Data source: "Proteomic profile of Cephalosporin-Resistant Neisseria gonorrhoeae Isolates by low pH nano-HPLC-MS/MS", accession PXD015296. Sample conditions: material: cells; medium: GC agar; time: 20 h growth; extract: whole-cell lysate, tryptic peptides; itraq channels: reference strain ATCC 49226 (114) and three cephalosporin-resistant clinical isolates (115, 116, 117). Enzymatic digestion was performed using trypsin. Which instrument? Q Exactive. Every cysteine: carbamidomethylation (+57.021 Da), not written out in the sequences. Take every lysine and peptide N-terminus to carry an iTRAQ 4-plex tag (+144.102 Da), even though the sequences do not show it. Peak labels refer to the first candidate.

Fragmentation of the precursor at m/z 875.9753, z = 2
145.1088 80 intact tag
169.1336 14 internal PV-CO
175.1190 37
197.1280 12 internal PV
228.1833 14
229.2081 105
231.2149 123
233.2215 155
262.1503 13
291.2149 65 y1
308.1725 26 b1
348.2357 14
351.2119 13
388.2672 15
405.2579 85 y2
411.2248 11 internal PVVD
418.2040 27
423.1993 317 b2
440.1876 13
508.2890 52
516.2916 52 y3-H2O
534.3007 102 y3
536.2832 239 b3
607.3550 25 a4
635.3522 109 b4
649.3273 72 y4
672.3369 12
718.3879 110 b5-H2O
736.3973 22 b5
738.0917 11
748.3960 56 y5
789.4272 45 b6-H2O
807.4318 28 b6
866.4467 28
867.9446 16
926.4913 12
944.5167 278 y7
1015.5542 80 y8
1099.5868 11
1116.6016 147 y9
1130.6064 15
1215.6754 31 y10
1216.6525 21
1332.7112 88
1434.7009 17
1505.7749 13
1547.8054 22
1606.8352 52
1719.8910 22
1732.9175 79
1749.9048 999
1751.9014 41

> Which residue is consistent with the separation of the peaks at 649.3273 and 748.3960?
gap=99.0687; residue=valine (V); residue mass=99.0684

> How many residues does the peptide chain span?
Its length is 13 residues.

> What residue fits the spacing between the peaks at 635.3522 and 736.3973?
For a gap of 101.0451, the match is threonine (T), with residue mass 101.0477.

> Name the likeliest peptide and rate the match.
- YDLVTAPVVDENK, near certain

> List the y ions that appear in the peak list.
y1, y2, y3, y4, y5, y7, y8, y9 and y10.

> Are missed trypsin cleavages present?
The peptide contains none.

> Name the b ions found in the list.
b1, b2, b3, b4, b5 and b6.

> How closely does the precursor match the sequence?
Calculated m/z: 875.9769; error: -1.8 ppm.